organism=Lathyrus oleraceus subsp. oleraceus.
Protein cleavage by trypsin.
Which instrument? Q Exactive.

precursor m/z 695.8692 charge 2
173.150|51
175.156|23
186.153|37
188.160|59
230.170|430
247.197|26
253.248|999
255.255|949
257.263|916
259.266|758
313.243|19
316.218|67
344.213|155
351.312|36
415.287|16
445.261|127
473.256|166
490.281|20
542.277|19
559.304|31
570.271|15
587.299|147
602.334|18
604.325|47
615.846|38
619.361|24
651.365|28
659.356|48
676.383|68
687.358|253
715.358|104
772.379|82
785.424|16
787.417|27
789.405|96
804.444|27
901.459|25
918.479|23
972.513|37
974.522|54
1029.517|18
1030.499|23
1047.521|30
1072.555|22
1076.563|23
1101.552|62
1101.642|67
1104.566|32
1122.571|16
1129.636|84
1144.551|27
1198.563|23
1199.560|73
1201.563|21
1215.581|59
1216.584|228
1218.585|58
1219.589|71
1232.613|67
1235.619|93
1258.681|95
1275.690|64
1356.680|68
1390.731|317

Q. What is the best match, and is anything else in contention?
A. [TMT6plex]-NENQGK[TMT6plex]EN
Confidence in the match: almost certain, 99%

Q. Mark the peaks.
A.
619.361  y3
676.383  y4
804.444  y5
918.479  y6
1047.521  y7
344.213  b1
473.256  b2
587.299  b3
715.358  b4
772.379  b5
1129.636  b6
1258.681  b7
602.334  y3-NH3
659.356  y4-NH3
787.417  y5-NH3
901.459  y6-NH3
1029.517  y7-H2O
1030.499  y7-NH3
570.271  b3-NH3
316.218  a1
445.261  a2
559.304  a3
1101.642  a6
687.358  parent-NH3^2
1390.731  parent
230.170  cleaved tag

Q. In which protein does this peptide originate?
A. Vicilin, 14 kDa component (P02856, Pisum sativum), residues 117 to 124 (not unique: other genes encoding it, 8).

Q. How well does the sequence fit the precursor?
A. We calculate m/z 695.8700, so the error is -1.1 ppm.